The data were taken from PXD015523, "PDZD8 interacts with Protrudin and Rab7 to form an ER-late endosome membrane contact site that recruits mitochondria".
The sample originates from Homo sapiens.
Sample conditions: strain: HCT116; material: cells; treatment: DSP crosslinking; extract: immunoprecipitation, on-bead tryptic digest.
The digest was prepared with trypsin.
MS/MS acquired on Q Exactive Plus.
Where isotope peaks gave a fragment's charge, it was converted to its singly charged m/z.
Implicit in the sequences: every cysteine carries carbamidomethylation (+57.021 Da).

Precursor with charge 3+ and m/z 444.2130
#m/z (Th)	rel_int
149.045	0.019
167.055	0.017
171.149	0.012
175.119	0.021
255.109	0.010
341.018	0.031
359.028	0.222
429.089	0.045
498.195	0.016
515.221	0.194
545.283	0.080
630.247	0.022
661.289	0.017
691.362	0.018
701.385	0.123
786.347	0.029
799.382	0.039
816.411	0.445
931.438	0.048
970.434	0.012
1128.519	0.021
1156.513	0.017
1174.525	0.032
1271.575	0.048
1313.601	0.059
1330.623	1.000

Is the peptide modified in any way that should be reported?
None to report.

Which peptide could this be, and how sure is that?
* RGADDDRPSWR | 99%

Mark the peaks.
175.119  y1
545.283  y4
701.385  y5
816.411  y6
931.438  y7
1174.525  y10
515.221  b5
630.247  b6
786.347  b7
970.434  b9
1156.513  b10
799.382  y6-NH3
498.195  b5-NH3
1128.519  a10
1330.623  precursor

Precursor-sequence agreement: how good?
Against the calculated m/z of 444.2131, the error is -0.2 ppm.